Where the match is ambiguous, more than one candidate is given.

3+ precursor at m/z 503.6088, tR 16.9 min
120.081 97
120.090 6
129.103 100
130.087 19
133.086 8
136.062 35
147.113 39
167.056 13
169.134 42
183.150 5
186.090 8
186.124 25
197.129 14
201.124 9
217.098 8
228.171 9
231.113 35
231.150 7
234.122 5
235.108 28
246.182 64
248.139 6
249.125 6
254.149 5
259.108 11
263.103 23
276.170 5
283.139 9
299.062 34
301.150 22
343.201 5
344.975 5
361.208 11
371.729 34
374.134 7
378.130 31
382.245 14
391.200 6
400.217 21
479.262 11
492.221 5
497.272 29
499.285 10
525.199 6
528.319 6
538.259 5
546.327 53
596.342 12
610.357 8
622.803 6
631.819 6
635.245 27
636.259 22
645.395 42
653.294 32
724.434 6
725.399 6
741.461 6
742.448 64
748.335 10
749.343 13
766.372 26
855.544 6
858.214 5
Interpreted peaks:
  147.113 y1
  246.182 y2
  361.208 y3
  546.327 y5
  645.395 y6
  742.448 y7
  371.729 y7++
  855.544 y8
  276.170 b2
  391.200 b3
  538.259 b4
  653.294 b5
  766.372 b6
  631.819 b11++
  129.103 y1-H2O
  130.087 y1-NH3
  228.171 y2-H2O
  343.201 y3-H2O
  528.319 y5-H2O
  724.434 y7-H2O
  636.259 b5-NH3
  749.343 b6-NH3
  497.272 precursor-H2O+++
  169.134 internal PV-CO
  186.124 internal GK
  197.129 internal PV
  235.108 internal FD-CO
  254.149 internal PVG
  263.103 internal FD
  301.150 internal GKD
  378.130 internal DFD
  382.245 internal PVGK
  525.199 internal FDFD
  596.342 internal PVGKDV
  120.081 imm. F
Putative IDs:
- KFDFDLPVGKDVK as its M+1 isotope (prob. 85%)
- FDFDKLPVGKDVK as its M+1 isotope (prob. 5%)
Modified residues: none; Calculated monoisotopic mass: 1506.8082 Da; Explained intensity: 73%; Precursor neutral mass: 1507.805 Da (M+1 peak); Stretches of unproven order: K1-F2, G9-K10

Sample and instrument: Digestion enzyme: trypsin. Acquisition details: instrument Q Exactive, fragmentation HCD.